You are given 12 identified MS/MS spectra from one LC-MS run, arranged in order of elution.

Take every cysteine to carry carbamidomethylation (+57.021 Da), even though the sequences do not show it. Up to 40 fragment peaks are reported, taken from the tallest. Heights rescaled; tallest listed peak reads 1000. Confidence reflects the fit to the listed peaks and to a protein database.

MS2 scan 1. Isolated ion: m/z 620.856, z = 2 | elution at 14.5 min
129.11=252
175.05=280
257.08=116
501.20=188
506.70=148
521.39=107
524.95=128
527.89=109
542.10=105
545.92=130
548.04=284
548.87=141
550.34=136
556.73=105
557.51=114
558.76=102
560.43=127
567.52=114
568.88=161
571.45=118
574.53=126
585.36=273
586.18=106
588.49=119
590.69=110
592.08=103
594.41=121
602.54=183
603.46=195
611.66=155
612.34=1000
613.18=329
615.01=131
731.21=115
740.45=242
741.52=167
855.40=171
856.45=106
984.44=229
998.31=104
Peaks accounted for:
* 129.11 = b2
* 175.05 = y1
* 257.08 = b3
* 501.20 = b5
* 556.73 = y9++
* 585.36 = y10++
* 611.66 = prec-H2O++
* 612.34 = y5
* 613.18 = y5 isotope
* 740.45 = y6
* 855.40 = y7
* 856.45 = y7 isotope
* 984.44 = y8
Best hit: AGQEDKPVLKR
Estimated probability: 0.99
Formula: C53H93N17O17
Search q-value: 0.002
Residues the ladder does not order: P7-K10

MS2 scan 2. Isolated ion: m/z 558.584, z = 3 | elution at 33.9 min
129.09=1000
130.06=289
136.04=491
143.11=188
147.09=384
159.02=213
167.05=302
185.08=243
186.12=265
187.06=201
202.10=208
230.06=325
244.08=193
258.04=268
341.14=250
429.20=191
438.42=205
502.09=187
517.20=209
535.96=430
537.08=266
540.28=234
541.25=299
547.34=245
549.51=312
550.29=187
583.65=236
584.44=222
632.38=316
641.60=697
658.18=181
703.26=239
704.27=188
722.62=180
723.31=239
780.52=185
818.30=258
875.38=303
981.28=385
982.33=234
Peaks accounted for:
* 129.09 = y1-H2O
* 136.04 = immonium Y
* 147.09 = y1
* 202.10 = a2
* 230.06 = b2
* 258.04 = y2-NH3
* 517.20 = y4
* 583.65 = y10++
* 632.38 = y5
* 641.60 = y11++
* 703.26 = y6
* 723.31 = y12++
* 780.52 = y13++
* 818.30 = y7
* 981.28 = y8
* 982.33 = y8 isotope
Best hit: NDYDGKYDADEIQK
Estimated probability: 0.99
Formula: C71H104N18O29
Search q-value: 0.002
Residues the ladder does not order: G5-K6, E11-Q13

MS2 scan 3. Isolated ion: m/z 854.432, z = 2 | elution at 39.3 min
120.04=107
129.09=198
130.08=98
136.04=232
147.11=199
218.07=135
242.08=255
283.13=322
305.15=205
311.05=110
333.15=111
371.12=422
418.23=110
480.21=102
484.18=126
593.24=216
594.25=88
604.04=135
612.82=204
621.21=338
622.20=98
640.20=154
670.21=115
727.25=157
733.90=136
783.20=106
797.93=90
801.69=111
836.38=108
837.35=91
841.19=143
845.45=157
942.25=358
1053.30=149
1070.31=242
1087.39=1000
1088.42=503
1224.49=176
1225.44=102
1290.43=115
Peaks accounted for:
* 129.09 = y1-H2O
* 147.11 = y1
* 218.07 = y2
* 242.08 = b2
* 305.15 = y3
* 371.12 = b3
* 418.23 = y4
* 484.18 = b4
* 593.24 = a5
* 612.82 = y11++
* 621.21 = b5
* 622.20 = b5 isotope
* 733.90 = y13++
* 797.93 = y14++
* 845.45 = prec-H2O++
* 1087.39 = y10
* 1088.42 = y10 isotope
* 1224.49 = y11
* 1225.44 = y11 isotope
* 1290.43 = b11
Best hit: LQEIHPENAEEISAK
Estimated probability: 0.99
Formula: C73H118N20O27
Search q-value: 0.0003
Residues the ladder does not order: P6-E11

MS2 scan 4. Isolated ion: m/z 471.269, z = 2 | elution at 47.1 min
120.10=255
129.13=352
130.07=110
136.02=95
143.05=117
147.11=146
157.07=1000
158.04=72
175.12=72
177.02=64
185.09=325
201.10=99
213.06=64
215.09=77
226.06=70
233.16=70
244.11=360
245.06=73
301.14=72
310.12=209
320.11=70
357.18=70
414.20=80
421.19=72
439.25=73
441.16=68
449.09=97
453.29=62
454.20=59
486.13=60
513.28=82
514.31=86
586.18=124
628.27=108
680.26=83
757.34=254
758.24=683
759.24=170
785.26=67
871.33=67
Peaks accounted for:
* 129.13 = y1-H2O
* 147.11 = y1
* 157.07 = a2
* 185.09 = b2
* 226.06 = y2-H2O
* 244.11 = y2
* 357.18 = y3
* 414.20 = y4
* 513.28 = y5
* 628.27 = y6
* 680.26 = b7-H2O
* 757.34 = y7
Best hit: ALEDVGLPK
Estimated probability: 0.99
Formula: C42H72N10O14
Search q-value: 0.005
Residues the ladder does not order: A1-L2

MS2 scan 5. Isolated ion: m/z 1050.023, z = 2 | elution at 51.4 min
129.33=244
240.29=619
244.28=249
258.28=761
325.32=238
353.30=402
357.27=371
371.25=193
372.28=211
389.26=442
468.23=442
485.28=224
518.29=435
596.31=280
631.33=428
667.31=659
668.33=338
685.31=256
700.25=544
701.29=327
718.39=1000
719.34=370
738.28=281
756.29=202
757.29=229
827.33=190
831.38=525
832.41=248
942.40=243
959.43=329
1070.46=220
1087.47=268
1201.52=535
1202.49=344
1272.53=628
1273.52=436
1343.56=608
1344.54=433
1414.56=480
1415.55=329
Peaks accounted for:
* 258.28 = b2
* 371.25 = b3
* 372.28 = y3-NH3
* 389.26 = y3
* 468.23 = b4-H2O
* 518.29 = y4
* 596.31 = b5-H2O
* 631.33 = y5
* 667.31 = b6-H2O
* 668.33 = b6-H2O isotope
* 685.31 = b6
* 718.39 = y6
* 719.34 = y6 isotope
* 738.28 = b7-H2O
* 756.29 = b7
* 827.33 = b8
* 831.38 = y7
* 832.41 = y7 isotope
* 942.40 = y8-NH3
* 959.43 = y8
* 1070.46 = y9-NH3
* 1087.47 = y9
* 1201.52 = y10
* 1202.49 = y10 isotope
* 1272.53 = y11
* 1273.52 = y11 isotope
* 1343.56 = y12
* 1344.54 = y12 isotope
* 1414.56 = y13
* 1415.55 = y13 isotope
Best hit: EQLDQAAAANQQLSLENQK
Estimated probability: 0.99
Formula: C86H143N27O34
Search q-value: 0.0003
Residues the ladder does not order: E1-Q2, D4-A6, N17-K19

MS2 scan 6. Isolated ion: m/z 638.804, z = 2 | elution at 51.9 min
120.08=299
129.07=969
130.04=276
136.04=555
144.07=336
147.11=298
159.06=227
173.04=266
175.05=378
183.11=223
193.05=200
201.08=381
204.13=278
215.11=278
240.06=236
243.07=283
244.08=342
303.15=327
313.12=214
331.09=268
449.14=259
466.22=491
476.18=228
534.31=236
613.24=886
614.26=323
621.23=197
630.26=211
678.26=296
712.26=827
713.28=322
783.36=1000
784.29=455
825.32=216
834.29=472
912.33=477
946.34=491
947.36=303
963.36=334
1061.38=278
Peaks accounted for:
* 120.08 = immonium F
* 129.07 = b2
* 136.04 = immonium Y
* 175.05 = y1
* 303.15 = y2
* 313.12 = b4-H2O
* 331.09 = b4
* 449.14 = y3-NH3
* 466.22 = y3
* 476.18 = b5-H2O
* 613.24 = y4
* 614.26 = y4 isotope
* 712.26 = y5
* 713.28 = y5 isotope
* 783.36 = y6
* 784.29 = y6 isotope
* 946.34 = y7
* 947.36 = y7 isotope
* 1061.38 = y8
Best hit: AGSDYAVFYQR
Estimated probability: 0.99
Formula: C58H81N15O18
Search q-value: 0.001
Residues the ladder does not order: A1-G2

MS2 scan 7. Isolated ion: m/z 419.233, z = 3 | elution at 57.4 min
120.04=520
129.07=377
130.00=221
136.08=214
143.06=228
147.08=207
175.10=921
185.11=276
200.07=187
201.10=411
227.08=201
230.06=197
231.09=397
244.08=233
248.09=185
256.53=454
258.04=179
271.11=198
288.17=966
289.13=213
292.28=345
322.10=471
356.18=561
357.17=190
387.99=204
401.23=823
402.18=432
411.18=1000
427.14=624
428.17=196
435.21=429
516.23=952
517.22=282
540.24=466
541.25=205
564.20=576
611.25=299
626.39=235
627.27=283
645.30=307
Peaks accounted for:
* 120.04 = immonium F
* 175.10 = y1
* 201.10 = y3++ or b2-H2O
* 271.11 = y2-NH3 or b5++
* 288.17 = y2
* 356.18 = b3
* 357.17 = b3 isotope
* 401.23 = y3
* 427.14 = b4
* 516.23 = y4
* 517.22 = y4 isotope
* 540.24 = b5
* 611.25 = b6
* 627.27 = y5-H2O
* 645.30 = y5
Best hit: AFHALAEDILR
Estimated probability: 0.99
Formula: C57H90N16O16
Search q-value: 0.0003
Residues the ladder does not order: A1-H3

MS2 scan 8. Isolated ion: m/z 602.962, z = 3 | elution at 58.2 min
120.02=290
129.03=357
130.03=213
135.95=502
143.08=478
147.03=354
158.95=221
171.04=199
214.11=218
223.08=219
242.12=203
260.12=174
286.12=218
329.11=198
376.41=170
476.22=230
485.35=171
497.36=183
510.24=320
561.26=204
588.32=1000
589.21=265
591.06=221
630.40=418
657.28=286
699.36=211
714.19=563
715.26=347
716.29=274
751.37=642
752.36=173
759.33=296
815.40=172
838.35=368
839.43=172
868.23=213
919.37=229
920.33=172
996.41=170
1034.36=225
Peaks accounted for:
* 120.02 = immonium F
* 129.03 = y1-H2O
* 135.95 = immonium Y
* 147.03 = y1
* 158.95 = a2
* 242.12 = y2-H2O
* 260.12 = y2
* 329.11 = b6++
* 376.41 = y7++
* 476.22 = b10-H2O++
* 485.35 = b10++
* 510.24 = b5
* 588.32 = y6
* 589.21 = y6 isotope
* 657.28 = b6
* 714.19 = b7
* 751.37 = y7
* 752.36 = y7 isotope
* 838.35 = y8
* 839.43 = y8 isotope
* 868.23 = b9
* 996.41 = y10
Best hit: DAGHEFGPGTSYGSALIK
Estimated probability: 0.99
Formula: C80H119N21O27
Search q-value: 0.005
Residues the ladder does not order: D1-E5, G13-L16

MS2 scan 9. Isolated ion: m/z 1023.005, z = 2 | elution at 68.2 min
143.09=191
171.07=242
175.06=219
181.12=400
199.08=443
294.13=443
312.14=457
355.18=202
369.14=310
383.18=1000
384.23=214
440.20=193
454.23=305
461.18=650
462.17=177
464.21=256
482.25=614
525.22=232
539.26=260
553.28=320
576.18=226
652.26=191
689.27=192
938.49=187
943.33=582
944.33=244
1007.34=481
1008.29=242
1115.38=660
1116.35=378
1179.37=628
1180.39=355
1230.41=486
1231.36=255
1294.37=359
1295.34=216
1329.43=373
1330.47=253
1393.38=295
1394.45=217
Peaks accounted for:
* 143.09 = a2
* 171.07 = b2
* 175.06 = y1
* 369.14 = b4
* 454.23 = a5
* 461.18 = y4
* 462.17 = y4 isotope
* 464.21 = b5-H2O
* 482.25 = b5
* 525.22 = a6
* 553.28 = b6
* 576.18 = y5
* 652.26 = b7
* 689.27 = y6
* 1007.34 = y9
* 1008.29 = y9 isotope
* 1179.37 = y11
* 1180.39 = y11 isotope
* 1294.37 = y12
* 1295.34 = y12 isotope
* 1393.38 = y13
* 1394.45 = y13 isotope
Best hit: GIPTLAVVDGDGNM[+15.9949]LDQSAR
Estimated probability: 0.99
Formula: C84H141N25O32S
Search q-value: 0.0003
Residues the ladder does not order: G1-I2, P3-T4, G10-D11, G12-M14, Q17-A19

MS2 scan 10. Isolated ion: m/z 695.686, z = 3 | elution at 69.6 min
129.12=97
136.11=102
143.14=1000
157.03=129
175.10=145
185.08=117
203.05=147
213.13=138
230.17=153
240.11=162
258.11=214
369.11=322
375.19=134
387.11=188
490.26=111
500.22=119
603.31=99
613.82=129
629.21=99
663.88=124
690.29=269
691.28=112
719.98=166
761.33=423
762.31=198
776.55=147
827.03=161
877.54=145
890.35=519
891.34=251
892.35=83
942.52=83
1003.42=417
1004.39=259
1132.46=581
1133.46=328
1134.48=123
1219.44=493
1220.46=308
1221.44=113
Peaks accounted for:
* 129.12 = y1-H2O
* 136.11 = immonium Y
* 175.10 = a2
* 185.08 = b2-H2O
* 203.05 = b2
* 613.82 = y10++
* 629.21 = b6-H2O
* 719.98 = y12++
* 776.55 = y13++
* 827.03 = y14++
* 877.54 = y15++
Best hit: SDETTLLVCDKDTLAYLK
Estimated probability: 0.90
Formula: C90H149N21O33S
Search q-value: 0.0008
Residues the ladder does not order: S1-D2, L7-V8, C9-K18

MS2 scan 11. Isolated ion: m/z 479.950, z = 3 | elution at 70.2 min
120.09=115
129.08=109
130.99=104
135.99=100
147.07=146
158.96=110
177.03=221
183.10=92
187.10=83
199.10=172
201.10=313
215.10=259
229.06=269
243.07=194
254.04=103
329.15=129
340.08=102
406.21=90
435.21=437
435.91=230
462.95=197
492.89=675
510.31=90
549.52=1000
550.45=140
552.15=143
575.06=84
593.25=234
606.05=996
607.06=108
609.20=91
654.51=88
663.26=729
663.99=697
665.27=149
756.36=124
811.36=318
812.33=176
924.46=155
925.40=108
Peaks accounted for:
* 129.08 = y1-H2O
* 130.99 = a2
* 147.07 = y1
* 158.96 = b2
* 187.10 = y3++
* 201.10 = b4++
* 243.07 = y2-NH3
* 254.04 = b3-H2O
* 406.21 = y7++ or b8-H2O++
* 462.95 = y8++
* 510.31 = y4
* 609.20 = y5
* 811.36 = y7
* 812.33 = y7 isotope
* 924.46 = y8
* 925.40 = y8 isotope
Best hit: GTIEILSDVHLIK
Estimated probability: 0.99
Formula: C65H112N16O20
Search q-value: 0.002
Residues the ladder does not order: G1-T2, I3-E4, S7-D8

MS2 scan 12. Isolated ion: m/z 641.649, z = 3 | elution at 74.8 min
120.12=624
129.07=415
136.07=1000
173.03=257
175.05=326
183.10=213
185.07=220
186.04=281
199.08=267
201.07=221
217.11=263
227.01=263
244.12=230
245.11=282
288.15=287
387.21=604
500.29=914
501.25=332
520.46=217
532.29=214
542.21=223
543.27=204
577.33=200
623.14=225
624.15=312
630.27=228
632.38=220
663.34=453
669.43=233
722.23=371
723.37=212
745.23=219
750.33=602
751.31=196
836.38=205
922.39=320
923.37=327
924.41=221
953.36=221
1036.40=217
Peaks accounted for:
* 120.12 = immonium F
* 136.07 = immonium Y
* 175.05 = y1
* 217.11 = a2
* 227.01 = b2-H2O
* 245.11 = b2
* 288.15 = y2
* 387.21 = y3
* 500.29 = y4
* 663.34 = y5
* 722.23 = b6-H2O
* 723.37 = b6-H2O isotope
* 750.33 = y6
* 751.31 = y6 isotope
* 922.39 = y8
* 1036.40 = y9
Best hit: EDYGKFFNGDSYIVLR
Estimated probability: 0.99
Formula: C89H127N21O27
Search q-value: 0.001
Residues the ladder does not order: E1-D2, Y3-F7, G9-D10

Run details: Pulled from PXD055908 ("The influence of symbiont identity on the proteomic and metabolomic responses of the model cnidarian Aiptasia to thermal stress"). Species of origin: Exaiptasia diaphana. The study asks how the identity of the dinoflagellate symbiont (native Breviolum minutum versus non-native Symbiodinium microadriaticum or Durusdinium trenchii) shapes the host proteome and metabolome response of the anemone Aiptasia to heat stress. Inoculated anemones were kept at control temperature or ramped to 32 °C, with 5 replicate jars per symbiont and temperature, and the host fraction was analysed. Sample details: material: host tissue fraction (symbionts removed). Digestion protease: trypsin. Data were collected with HCD fragmentation on Orbitrap Fusion Lumos. The fragment scans are low resolution (about ±0.5 m/z).